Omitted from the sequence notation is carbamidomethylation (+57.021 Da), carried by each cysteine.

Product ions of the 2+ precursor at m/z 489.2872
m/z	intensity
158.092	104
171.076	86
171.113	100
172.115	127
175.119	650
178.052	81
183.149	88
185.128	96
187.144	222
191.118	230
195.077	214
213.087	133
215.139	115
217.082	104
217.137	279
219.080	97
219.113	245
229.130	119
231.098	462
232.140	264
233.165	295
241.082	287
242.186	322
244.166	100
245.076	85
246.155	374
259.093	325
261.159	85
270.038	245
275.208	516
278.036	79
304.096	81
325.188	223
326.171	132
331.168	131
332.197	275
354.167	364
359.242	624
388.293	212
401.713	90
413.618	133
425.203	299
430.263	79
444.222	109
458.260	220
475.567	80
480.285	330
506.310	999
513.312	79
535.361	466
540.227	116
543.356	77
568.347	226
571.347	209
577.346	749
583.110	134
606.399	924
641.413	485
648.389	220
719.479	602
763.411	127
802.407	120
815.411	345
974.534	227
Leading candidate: EEIAFLKK - possible, 60%; or EELAFLKK - unlikely, 35%
Observed mass: 976.560 Da
Annotation (top candidate):
- 231.098: a2
- 241.082: b2-H2O
- 259.093: b2
- 275.208: y2
- 332.197: int. IAF
- 354.167: b3-H2O
- 388.293: y3
- 425.203: b4-H2O
- 480.285: p-H2O^2
- 535.361: y4
- 606.399: y5
- 719.479: y6
Probably co-isolated: KISEIEDAAFLAR, charge 3, m/z 488.27; its peaks: y1 175.119, b2 242.186, y2 246.155, y3 359.242, b4 458.260, y4 506.310, b5 571.347, y5 577.346, y7 763.411, b7 815.411

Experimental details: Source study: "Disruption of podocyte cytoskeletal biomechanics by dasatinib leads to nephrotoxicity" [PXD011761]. Organism(s): Mus musculus. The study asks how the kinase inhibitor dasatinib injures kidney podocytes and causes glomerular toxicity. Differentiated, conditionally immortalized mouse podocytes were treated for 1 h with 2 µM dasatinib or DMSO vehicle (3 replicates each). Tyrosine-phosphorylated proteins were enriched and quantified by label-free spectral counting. For digestion, trypsin was used. MS used: Q Exactive.